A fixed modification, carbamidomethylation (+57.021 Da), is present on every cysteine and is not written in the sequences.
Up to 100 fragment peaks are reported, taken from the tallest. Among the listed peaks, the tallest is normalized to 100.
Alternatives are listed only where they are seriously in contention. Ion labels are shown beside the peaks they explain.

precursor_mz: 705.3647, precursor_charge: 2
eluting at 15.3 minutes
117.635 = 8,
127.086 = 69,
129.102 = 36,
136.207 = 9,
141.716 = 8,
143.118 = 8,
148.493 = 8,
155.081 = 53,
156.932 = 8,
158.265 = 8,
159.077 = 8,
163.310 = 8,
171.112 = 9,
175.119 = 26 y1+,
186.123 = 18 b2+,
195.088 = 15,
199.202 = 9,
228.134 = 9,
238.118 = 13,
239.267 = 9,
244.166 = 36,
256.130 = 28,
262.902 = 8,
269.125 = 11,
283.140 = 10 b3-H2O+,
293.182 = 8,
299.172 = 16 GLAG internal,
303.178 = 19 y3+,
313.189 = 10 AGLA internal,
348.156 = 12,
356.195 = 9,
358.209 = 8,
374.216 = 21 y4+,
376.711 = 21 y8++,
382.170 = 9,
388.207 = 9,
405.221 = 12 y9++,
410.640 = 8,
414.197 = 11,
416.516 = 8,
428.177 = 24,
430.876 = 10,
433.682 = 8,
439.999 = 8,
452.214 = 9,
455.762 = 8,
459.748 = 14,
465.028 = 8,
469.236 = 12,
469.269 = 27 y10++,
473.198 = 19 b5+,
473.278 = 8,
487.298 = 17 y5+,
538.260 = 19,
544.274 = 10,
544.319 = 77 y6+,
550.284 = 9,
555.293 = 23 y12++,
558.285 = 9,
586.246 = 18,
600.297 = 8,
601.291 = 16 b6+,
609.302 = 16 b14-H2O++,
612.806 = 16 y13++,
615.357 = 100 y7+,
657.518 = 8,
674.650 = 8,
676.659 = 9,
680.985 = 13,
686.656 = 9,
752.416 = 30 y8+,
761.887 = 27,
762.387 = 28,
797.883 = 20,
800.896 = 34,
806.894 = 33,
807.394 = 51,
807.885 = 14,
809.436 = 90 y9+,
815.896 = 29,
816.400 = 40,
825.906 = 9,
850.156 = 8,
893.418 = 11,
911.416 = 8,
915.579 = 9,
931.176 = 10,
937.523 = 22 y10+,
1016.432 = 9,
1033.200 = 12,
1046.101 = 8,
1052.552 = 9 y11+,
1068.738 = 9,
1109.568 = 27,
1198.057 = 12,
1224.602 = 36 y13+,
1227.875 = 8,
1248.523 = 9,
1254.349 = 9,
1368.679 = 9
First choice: GKN[+0.9840]GDKGHAGLAGAR
Est. probability: 99%
Alternatives: none found
Modified residues: deamidation on N3
Calculated monoisotopic mass: 1408.7171 Da
Cleavages seen: 12 of 14
Protein: Collagen alpha-2(I) chain (COL1A2, P08123)
Taxon: Homo sapiens
Precursor neutral mass: 1408.715 Da
Residues the ladder does not order: G1-K2, G13-A14

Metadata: Species: Homo sapiens. Sample conditions: clinical group: histologically normal; time: adult; material: spinal cord; extract: basic reversed-phase peptide fractionation; method: basic reversed-phase fractionation, LTQ Orbitrap Elite; fraction: 15. Method used for fragmentation: HCD.